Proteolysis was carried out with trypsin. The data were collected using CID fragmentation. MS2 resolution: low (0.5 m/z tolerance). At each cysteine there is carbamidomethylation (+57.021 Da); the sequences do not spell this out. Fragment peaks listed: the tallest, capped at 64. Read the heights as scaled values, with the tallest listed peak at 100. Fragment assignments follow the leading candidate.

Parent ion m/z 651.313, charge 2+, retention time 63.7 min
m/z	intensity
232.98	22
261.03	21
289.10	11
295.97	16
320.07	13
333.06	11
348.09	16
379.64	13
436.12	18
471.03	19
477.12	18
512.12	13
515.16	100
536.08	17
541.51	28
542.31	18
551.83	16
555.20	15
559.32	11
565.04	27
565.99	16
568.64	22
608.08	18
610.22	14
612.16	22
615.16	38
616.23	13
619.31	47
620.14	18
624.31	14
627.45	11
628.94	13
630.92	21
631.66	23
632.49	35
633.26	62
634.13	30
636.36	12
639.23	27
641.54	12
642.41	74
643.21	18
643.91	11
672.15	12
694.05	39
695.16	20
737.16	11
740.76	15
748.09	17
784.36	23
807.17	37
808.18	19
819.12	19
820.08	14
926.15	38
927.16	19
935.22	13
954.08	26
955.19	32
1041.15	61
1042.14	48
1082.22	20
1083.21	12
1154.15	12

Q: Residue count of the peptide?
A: The peptide has 10 residues.

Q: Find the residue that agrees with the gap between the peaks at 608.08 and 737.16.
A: Subtraction gives 129.08, which matches the residue mass of glutamate (E) (129.04).

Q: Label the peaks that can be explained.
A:
y2 +NR 289.10
y3 +F 436.12
y4 +E 565.04
y5 +E 694.05
y6 +L 807.17
y7 +F 954.08
y8 +S 1041.15
b2 +M[Oxidation]I 261.03
b3 +S 348.09
b5 +FL 608.08
b6 +E 737.16
b4-H2O 477.12
a2 232.98
a3 320.07
precursor-H2O++ 642.41
y5 iso1 695.16
y6 iso1 808.18
y8 iso1 1042.14

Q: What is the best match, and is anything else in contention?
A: M[Oxidation]ISFLEEFNR
Confidence: confident, 99%

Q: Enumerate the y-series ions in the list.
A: y2, y3, y4, y5, y6, y7 and y8.

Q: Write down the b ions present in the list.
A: b2, b3, b5 and b6.